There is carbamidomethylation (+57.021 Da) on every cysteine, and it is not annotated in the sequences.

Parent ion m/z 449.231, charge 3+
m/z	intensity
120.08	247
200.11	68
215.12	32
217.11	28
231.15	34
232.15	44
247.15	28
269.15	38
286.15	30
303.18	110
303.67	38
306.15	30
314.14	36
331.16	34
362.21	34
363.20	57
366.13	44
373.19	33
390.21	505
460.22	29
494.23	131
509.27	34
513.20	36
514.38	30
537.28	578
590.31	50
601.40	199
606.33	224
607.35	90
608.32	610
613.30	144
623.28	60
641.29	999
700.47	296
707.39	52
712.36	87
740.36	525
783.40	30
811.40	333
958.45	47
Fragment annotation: 362.21 y4; 509.27 y5; 606.33 y6; 331.16 b3; 494.23 b4; 641.29 b5; 740.36 b6; 613.30 a5; 306.15 internal FSA; 366.13 internal SDY; 460.22 internal PFSAG; 513.20 internal SDYF; 120.08 Imm-F
Best candidate: KSDYFVPFSAGK
Probability correct: 0.99
Runners-up: none
PTMs: none
Matched intensity: 41%
Cleavages seen: 6 of 11
Observed mass: 1344.671 Da
Residues whose order the peaks leave open: K1-D3, S9-K12

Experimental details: The proteins underwent trypsin digestion.